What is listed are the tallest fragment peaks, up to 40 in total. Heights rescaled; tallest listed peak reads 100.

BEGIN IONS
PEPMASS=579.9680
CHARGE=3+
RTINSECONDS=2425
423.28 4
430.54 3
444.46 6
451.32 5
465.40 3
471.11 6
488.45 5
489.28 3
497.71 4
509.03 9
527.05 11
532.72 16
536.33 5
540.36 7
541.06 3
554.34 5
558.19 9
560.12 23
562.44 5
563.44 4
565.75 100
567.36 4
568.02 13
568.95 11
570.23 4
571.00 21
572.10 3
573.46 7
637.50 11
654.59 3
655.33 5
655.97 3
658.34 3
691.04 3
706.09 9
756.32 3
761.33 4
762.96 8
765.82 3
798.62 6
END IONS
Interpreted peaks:
m/z 509.03: y13 3+
m/z 532.72: y14 3+
m/z 571.00: y10-H2O 2+
m/z 637.50: y11 2+
m/z 706.09: y12 2+
Matches:
1. (+43.01)-VANHDQEMGVAIVRR	very likely
Chemical formula: C71H120N26O23S
Monoisotopic mass: 1736.8740 Da
Precursor mass error: +4.7 ppm
Cleavages seen: 4 of 14
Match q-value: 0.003
From protein: Chaperonin GroEL (groEL, A0A1E7YW66)
Position in protein: 431-445
Protein's organism: Acidithiobacillus caldus
Observed mass: 1736.882 Da

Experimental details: Species: Acidithiobacillus caldus. The sample: strain: DSM 8584; genome: GCF_000175575.2; setting: axenic continuous culture, 38 °C; medium: Mackintosh basal salt medium with 5 mM potassium tetrathionate, pH 2.0. Enzyme: trypsin. Instrument and fragmentation method: LTQ Orbitrap Elite, CID. Fragment tolerance: 0.5 m/z.